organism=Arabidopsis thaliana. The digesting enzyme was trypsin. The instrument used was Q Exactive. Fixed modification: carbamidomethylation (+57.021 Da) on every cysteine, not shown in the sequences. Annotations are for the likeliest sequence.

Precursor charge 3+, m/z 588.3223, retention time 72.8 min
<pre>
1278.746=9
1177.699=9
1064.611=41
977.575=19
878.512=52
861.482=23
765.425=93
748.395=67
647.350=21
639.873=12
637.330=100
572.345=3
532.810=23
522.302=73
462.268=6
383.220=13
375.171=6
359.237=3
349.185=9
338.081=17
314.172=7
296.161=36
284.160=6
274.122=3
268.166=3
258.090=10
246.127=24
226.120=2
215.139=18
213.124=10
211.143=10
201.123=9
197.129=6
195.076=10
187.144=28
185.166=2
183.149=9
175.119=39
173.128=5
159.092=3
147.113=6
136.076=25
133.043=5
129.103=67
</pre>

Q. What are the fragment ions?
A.
y1	175.119
y3	359.237
y4	522.302
y5	637.330
y6	765.425
y6++	383.220
y7	878.512
y8	977.575
y9	1064.611
y9++	532.810
y10	1177.699
y11	1278.746
y11++	639.873
y6-NH3	748.395
y7-NH3	861.482
b2-NH3	195.076
int. LS-CO	173.128
int. LT-CO	187.144
int. LT-H2O	197.129
int. LS	201.123
int. LT	215.139
int. CL-CO	246.127
int. PC	258.090
int. CL	274.122
int. CLT	375.171
immonium C(cam)	133.043
immonium Y	136.076

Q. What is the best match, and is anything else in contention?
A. NPCLTLSVIKDYIAR
P(correct): 99%
Runners-up: none close